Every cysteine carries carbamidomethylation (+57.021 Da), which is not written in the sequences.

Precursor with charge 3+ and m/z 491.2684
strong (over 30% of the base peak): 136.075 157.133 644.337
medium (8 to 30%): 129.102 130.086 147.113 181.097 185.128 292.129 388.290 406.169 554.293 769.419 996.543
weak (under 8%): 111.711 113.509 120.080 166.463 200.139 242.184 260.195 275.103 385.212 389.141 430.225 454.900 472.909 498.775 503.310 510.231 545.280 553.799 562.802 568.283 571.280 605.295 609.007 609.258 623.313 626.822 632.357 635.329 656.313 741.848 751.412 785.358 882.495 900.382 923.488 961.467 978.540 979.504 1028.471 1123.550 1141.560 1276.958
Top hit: AIYQNLHEDKLK
Probability: 99%
Other possibilities: nothing close
Modified residues: none
Chemical formula: C66H106N18O20
Calculated mass: 1470.7831 Da
Precursor error: +0.2 ppm
Intensity explained: 79%
Cleavages seen: 10 of 11
Protein match: Enoyl-CoA hydratase (BATR1942_02560, A0ABM5LUZ2)
Position in protein: 208-219
What each peak is: 129.102 [y1-H2O], 130.086 [y1-NH3], 136.075 [Imm-Y], 147.113 [y1], 157.133 [a2], 185.128 [b2], 242.184 [y2-H2O], 260.195 [y2], 292.129 [YQ internal], 385.212 [y6++], 388.290 [y3], 406.169 [YQN internal], 498.775 [y8++], 503.310 [y4], 510.231 [HEDK internal], 553.799 [y9-H2O++], 554.293 [y9-NH3++], 562.802 [y9++], 632.357 [y5], 635.329 [y10-H2O++], 644.337 [y10++], 751.412 [y6-H2O], 769.419 [y6], 882.495 [y7], 978.540 [y8-H2O], 979.504 [y8-NH3], 996.543 [y8]

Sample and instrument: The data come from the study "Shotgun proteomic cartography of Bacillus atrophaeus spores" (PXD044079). Material from Bacillus atrophaeus ATCC 9372 was analysed. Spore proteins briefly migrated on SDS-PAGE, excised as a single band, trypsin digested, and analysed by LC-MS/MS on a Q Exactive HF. Experimental condition: strain: ATCC 9372; material: spores; extract: SDS-PAGE single band, trypsin digest. Cleavage enzyme: trypsin. MS instrument: Q Exactive HF.